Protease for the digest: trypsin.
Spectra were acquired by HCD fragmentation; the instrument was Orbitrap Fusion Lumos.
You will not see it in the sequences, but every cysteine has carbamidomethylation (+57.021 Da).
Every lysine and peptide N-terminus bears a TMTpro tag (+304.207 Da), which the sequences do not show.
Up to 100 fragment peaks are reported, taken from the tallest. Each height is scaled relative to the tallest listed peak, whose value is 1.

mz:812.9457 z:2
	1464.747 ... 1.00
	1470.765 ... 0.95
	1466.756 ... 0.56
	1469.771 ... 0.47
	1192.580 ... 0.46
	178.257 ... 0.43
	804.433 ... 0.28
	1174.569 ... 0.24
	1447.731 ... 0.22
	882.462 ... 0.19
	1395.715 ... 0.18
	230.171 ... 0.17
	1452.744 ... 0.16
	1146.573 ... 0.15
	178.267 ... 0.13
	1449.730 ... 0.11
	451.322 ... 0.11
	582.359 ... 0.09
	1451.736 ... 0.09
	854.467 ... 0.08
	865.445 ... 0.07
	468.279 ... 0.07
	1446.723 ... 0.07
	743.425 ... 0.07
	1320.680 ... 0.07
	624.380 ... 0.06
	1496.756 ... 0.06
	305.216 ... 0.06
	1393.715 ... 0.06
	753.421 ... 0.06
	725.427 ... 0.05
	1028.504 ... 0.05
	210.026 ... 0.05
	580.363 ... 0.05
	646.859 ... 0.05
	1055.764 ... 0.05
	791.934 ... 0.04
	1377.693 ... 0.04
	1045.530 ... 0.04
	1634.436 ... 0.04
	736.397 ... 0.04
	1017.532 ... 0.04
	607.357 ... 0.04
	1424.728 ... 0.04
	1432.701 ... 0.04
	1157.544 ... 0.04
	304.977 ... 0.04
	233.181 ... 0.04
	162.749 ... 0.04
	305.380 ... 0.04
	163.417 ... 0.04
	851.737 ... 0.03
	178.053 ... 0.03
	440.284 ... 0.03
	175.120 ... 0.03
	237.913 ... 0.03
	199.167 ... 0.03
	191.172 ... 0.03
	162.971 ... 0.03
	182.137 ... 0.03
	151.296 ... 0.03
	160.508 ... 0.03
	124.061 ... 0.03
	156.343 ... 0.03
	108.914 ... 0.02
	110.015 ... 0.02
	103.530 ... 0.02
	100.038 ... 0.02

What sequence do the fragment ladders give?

Since the precursor at m/z 812.9457 has charge 2+, its neutral mass is 1623.877 Da.

Series: y; read from: C-terminus; start: water plus a proton (19.018):
y1 451.322: +432.304 = K(+304.21)
y2 580.363: +129.041 = E
y3 743.425: +163.062 = Y
Going from the last y ion to the whole peptide (MH+): 881.46 = unidentified residues

The b series is read from the N-terminus and starts from a proton (1.007):
b1 468.279: +467.272 = Y with the terminal +304.21
b2 624.380: +156.101 = R
b3 753.421: +129.041 = E
b4 882.462: +129.041 = E
b5 1045.530: +163.068 = Y
b6 1174.569: +129.039 = E
The last b ion falls 432.30 short of MH+ minus water, which corresponds to K(+304.21)

So the match is YREEYEK, and its mass works out to 1623.875 Da.

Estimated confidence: confident
Assignments: 804.433 -> prec-NH3++, 1174.569 -> b6, 882.462 -> b4, 1146.573 -> a6, 451.322 -> y1, 854.467 -> y4-H2O, 865.445 -> b4-NH3, 468.279 -> b1, 743.425 -> y3, 624.380 -> b2, 305.216 -> whole tag, 753.421 -> b3, 725.427 -> a3, 1028.504 -> b5-NH3, 580.363 -> y2, 1045.530 -> b5, 736.397 -> b3-NH3, 1017.532 -> a5, 607.357 -> b2-NH3, 1157.544 -> b6-NH3, 440.284 -> a1